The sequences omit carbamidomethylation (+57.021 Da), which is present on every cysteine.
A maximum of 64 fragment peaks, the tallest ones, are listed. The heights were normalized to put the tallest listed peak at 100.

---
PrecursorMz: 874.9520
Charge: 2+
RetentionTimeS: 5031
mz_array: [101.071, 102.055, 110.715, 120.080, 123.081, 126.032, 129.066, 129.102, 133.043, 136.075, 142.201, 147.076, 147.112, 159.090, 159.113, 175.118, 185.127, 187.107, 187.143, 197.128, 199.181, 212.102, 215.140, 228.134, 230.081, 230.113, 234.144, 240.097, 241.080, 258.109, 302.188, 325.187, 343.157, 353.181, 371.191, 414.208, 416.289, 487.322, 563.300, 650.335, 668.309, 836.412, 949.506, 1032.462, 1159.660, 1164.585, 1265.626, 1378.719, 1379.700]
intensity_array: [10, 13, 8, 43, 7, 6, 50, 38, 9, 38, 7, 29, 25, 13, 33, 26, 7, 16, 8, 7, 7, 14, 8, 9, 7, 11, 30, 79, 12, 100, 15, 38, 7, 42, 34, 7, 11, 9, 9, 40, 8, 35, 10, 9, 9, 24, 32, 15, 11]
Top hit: EQILTTNLWSSELSK
Match confidence: strong
Mods: none; Elemental formula: C77H125N19O27; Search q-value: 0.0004; Precursor neutral mass: 1747.889 Da; Residues the ladder does not order: E1-Q2, T6-N7, S11-L13
Identified fragments: 258.109 b2, 240.097 b2-H2O, 353.181 b3-H2O, 650.335 y6, 129.102 y1-H2O, 836.412 y7, 371.191 b3, 1265.626 y11, 234.144 y2, 147.112 y1, 1164.585 y10, 1378.719 y12, 102.055 a1, 159.090 W immonium, 241.080 b2-NH3, 230.113 a2, 101.071 Q immonium, 949.506 y8, 563.300 y5, 228.134 internal-NL, 187.143 internal-LT-CO, 215.140 internal-LT, 197.128 internal-LT-H2O

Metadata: Sampled organism(s): Phaeodactylum tricornutum. Recorded for this sample: strain: Pt1 CCMP2561; material: cells; time: 7 days. For digestion, trypsin was used. Instrument and fragmentation method: Q Exactive HF, HCD.